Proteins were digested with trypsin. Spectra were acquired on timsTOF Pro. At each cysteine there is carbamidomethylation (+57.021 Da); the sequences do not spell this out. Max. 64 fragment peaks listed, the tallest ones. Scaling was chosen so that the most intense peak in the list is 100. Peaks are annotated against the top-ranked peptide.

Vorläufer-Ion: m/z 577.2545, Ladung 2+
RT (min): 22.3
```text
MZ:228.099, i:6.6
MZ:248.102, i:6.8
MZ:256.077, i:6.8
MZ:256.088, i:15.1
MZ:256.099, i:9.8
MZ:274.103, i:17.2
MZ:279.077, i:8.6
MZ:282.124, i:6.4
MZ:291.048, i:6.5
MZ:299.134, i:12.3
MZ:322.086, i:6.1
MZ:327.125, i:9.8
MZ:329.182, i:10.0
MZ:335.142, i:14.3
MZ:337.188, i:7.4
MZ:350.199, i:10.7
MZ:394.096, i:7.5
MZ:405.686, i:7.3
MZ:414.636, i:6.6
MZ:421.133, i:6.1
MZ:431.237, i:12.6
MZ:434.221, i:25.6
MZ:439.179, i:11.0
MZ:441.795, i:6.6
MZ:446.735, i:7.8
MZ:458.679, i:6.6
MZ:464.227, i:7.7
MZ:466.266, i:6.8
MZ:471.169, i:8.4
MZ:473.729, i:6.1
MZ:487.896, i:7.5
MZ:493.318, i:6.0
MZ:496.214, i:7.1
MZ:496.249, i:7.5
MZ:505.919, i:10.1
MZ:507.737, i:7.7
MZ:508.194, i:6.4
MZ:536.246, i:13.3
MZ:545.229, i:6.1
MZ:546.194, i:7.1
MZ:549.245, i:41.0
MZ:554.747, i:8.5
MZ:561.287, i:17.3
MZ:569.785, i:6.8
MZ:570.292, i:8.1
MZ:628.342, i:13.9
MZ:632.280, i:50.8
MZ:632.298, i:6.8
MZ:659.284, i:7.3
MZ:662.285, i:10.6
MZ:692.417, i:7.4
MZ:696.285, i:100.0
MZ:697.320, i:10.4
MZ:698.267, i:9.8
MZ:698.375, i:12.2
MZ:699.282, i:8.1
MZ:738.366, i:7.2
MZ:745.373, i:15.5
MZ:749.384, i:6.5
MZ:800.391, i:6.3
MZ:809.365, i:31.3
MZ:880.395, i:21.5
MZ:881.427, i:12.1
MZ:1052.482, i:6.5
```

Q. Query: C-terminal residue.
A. R = arginine.

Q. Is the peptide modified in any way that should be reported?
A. Yes. On the peptide: oxidation on M6.

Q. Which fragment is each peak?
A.
  696.285 y5
  632.280 y5-CH4SO
  549.245 y4
  809.365 y6
  434.221 y3
  880.395 y7
  274.103 b3
  256.088 b3-H2O
  327.125 b4-H2O
  496.214 y8-H2O++

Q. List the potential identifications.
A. GSEALM(+15.99)DVCR
Conf.: 99%

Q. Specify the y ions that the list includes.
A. y3, y4, y5, y6 and y7.